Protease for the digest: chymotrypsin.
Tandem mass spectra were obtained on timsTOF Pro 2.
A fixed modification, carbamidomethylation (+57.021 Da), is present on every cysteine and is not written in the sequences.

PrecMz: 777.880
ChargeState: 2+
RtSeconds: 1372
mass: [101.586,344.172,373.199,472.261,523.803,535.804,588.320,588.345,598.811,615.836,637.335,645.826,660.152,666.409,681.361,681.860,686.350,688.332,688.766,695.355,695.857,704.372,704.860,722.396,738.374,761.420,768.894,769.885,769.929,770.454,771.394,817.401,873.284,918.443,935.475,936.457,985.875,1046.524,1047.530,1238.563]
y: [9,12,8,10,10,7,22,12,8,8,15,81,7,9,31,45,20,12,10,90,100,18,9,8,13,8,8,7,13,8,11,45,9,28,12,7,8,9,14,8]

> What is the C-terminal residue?
Phenylalanine [F].

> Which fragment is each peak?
[(637.335, "y5"), (738.374, "y6"), (588.320, "b5"), (817.401, "b7"), (918.443, "b8"), (1046.524, "b9"), (645.826, "b11^2"), (695.355, "b12^2"), (686.350, "b12-H2O^2"), (768.894, "prec-H2O^2"), (695.857, "b12^2 M+1")]

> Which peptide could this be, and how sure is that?
GFINRNDTKEDVF (confidence 99%)